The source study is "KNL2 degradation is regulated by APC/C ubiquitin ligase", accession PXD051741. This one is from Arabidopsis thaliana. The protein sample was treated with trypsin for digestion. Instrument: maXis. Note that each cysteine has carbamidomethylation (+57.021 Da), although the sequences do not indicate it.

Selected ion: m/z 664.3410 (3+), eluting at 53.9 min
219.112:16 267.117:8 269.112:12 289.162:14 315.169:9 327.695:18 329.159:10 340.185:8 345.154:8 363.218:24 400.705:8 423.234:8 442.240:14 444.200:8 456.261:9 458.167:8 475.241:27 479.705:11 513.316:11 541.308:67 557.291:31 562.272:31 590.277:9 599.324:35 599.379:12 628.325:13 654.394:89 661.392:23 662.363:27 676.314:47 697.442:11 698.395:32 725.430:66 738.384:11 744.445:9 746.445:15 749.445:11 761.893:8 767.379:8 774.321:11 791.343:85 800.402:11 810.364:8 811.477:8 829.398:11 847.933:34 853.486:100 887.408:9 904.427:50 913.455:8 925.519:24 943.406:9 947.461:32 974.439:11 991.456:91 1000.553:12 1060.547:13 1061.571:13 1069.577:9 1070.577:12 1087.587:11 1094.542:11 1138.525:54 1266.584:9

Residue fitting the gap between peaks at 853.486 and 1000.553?
Gap 147.067: phenylalanine (F), residue mass 147.068.

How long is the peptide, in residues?
Length: 17 residues.

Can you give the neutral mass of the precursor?
A neutral mass of 1990.001 Da follows from (m/z − 1.00728) × 3.

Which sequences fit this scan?
RGDIVLAQFSLDNSWNR
Match confidence: 0.99

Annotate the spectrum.
289.162 -> y2, 329.159 -> b3, 363.218 -> b7 2+, 442.240 -> b4, 444.200 -> y7-NH3 2+, 475.241 -> y3, 513.316 -> a5, 541.308 -> b5, 562.272 -> y4, 654.394 -> b6, 676.314 -> y5, 725.430 -> b7, 774.321 -> y6-NH3, 791.343 -> y6, 853.486 -> b8, 904.427 -> y7, 974.439 -> y8-NH3, 991.456 -> y8, 1000.553 -> b9, 1069.577 -> b10-H2O, 1070.577 -> b10-H2O M+1, 1087.587 -> b10, 1138.525 -> y9, 1266.584 -> y10

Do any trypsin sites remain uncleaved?
1, namely after R1.